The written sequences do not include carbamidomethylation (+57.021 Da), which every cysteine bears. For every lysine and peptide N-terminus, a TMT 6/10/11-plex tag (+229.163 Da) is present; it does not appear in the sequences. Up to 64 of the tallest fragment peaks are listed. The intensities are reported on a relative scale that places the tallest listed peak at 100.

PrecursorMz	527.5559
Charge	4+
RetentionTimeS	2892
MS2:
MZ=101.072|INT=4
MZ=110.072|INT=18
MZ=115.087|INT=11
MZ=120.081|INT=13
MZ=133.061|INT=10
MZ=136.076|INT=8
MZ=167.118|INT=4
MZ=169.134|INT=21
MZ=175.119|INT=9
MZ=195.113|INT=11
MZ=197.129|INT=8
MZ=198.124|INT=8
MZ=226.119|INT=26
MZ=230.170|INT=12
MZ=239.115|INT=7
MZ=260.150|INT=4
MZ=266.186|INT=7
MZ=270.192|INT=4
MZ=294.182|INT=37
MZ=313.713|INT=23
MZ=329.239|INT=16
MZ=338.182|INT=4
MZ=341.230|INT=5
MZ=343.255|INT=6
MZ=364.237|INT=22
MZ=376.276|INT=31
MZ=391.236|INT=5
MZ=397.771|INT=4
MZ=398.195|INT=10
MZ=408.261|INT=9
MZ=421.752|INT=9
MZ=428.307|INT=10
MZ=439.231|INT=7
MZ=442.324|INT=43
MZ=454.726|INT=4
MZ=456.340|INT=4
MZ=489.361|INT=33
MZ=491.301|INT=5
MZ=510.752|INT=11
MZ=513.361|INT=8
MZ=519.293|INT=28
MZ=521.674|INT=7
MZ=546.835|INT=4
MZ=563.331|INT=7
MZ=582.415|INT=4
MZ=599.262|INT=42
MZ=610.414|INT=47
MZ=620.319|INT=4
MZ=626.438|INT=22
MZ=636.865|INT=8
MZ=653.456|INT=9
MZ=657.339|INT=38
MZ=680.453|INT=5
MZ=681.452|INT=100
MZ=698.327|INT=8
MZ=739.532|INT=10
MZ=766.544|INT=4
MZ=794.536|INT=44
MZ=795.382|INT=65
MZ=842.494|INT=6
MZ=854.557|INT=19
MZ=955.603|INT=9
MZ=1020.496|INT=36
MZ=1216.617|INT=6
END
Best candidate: VLPAALPPVPQPVCTYR, 99%
Mods: only the fixed ones; Mass error: +3.9 ppm; Backbone bonds with an ion: 13 of 16; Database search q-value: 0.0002; Observed mass: 2106.194 Da
Peaks accounted for: 681.452 = b5; 795.382 = y6; 610.414 = b4; 794.536 = b6; 442.324 = b2; 599.262 = y4; 657.339 = y11^2; 294.182 = int(PPV); 1020.496 = y8; 519.293 = int(PPVPQ); 226.119 = int(PQ); 169.134 = int(PV-CO); 329.239 = b1; 230.170 = cleaved tag; 195.113 = int(PP); 510.752 = y8^2; 398.195 = y6^2; 653.456 = a5; 175.119 = y1; 698.327 = y5; 198.124 = int(PQ-CO); 136.076 = immonium Y; 197.129 = int(PV); 439.231 = y3; 1216.617 = y10; 391.236 = int(PPVP); 766.544 = a6; 101.072 = immonium Q; 582.415 = a4; 338.182 = y2; 167.118 = int(PP-CO)

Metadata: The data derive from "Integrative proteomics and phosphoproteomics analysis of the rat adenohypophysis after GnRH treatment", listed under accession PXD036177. Source species: Rattus norvegicus. Adenohypophysis lysed in 8 M urea, reduced, alkylated, trypsin digested, TMT labelled, high-pH reverse-phase fractionated, IMAC phosphopeptide enrichment; EASY-nLC 1200 nanoLC coupled to Q Exactive HF-X, DDA, MaxQuant. Experimental condition: material: adenohypophysis; multiplexed conditions: negative control and GnRH (gonadorelin) treated. The digestion used trypsin. Note that fragmentation was by HCD.